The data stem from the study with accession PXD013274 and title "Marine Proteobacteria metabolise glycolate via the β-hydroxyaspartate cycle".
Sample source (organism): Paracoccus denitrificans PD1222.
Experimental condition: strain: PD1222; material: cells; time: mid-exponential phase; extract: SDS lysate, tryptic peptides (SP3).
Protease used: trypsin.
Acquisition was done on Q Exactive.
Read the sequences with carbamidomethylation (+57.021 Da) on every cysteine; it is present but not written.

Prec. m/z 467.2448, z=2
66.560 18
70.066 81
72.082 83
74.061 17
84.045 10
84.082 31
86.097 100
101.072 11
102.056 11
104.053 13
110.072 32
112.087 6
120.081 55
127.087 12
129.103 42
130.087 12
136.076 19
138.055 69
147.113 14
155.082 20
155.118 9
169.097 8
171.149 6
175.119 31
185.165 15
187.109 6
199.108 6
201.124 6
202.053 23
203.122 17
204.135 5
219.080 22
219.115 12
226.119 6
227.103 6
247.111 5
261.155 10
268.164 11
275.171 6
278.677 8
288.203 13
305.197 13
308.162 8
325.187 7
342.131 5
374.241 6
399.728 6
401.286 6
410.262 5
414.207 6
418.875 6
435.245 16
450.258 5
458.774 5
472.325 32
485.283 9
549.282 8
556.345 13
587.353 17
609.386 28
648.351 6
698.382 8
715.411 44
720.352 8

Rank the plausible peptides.
- AM(ox)QDAILR: 99%

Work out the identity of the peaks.
84.05 [Q-NH3 immonium] | 86.10 [L/I immonium] | 101.07 [Q immonium] | 104.05 [M immonium] | 112.09 [R-NH3 immonium] | 155.08 [b2-CH4SO+] | 175.12 [y1+] | 219.08 [b2+] | 288.20 [y2+] | 401.29 [y3+] | 435.25 [prec-CH4SO++] | 472.33 [y4+] | 587.35 [y5+] | 698.38 [y6-NH3+] | 715.41 [y6+]